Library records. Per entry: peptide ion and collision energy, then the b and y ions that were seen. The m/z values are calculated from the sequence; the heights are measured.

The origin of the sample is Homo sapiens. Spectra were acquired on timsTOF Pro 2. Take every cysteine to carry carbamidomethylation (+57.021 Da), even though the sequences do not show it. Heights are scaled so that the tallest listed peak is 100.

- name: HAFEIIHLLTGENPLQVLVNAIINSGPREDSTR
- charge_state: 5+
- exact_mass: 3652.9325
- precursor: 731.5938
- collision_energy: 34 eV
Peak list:
363.199:32 [y3]
424.724:31 [b7^2]
481.266:32 [b8^2]
485.214:29 [b4]
502.741:13 [y9^2]
537.808:23 [b9^2]
559.763:33 [y10^2]
588.332:3 [b10^2]
598.298:44 [b5]
607.268:14 [y5]
616.305:31 [y11^2]
616.843:32 [b11^2]
672.847:30 [y12^2]
681.364:61 [b12^2]
708.365:30 [y13^2]
711.382:34 [b6]
738.386:58 [b13^2]
765.387:37 [y14^2]
786.912:25 [b14^2]
814.921:30 [y15^2]
843.454:22 [b15^2]
848.441:11 [b7]
871.463:26 [y16^2]
907.483:21 [b16^2]
917.444:19 [y8]
920.997:100 [y17^2]
961.525:18 [b8]
985.027:57 [y18^2]
1074.609:12 [b9]
1475.764:20 [b13]

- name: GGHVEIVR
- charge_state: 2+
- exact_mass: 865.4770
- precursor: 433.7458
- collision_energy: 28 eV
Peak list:
252.109:35 [b3]
274.187:37 [y2]
351.178:40 [b4]
387.271:22 [y3]
480.220:24 [b5]
516.314:100 [y4]
593.304:23 [b6]
615.382:84 [y5]
752.441:15 [y6]

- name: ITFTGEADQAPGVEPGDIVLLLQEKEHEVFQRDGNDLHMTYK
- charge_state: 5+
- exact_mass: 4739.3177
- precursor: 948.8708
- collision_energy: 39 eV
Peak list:
411.224:100 [y3]
463.255:43 [b4]
542.264:78 [y4]
649.319:36 [b6]
679.323:9 [y5]
720.356:8 [b7]
739.346:55 [y12^2]
792.407:58 [y6]
835.383:48 [b8]
963.442:65 [b9]
995.465:86 [y16^2]
1034.479:29 [b10]
1059.987:76 [y17^2]
1078.499:53 [y9]
1528.287:48 [y25^2]

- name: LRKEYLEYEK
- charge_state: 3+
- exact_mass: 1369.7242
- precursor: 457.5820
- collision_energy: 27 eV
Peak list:
270.192:56 [b2]
345.700:58 [b5^2]
398.287:31 [b3]
439.219:75 [y3]
527.330:100 [b4]
548.295:53 [b8^2]
568.261:58 [y4]
629.327:44 [y9^2]
681.345:43 [y5]
690.393:68 [b5]
803.477:7 [b6]
932.520:35 [b7]

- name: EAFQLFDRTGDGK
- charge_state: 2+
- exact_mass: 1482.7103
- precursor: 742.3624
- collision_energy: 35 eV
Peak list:
319.161:47 [y3]
348.155:90 [b3]
376.183:31 [y4]
476.214:54 [b4]
477.230:20 [y5]
589.298:43 [b5]
633.331:79 [y6]
736.366:70 [b6]
748.358:50 [y7]
851.393:30 [b7]
895.427:71 [y8]
1007.495:48 [b8]
1008.511:64 [y9]
1136.569:100 [y10]
1165.564:73 [b10]
1280.591:39 [b11]
1337.612:67 [b12]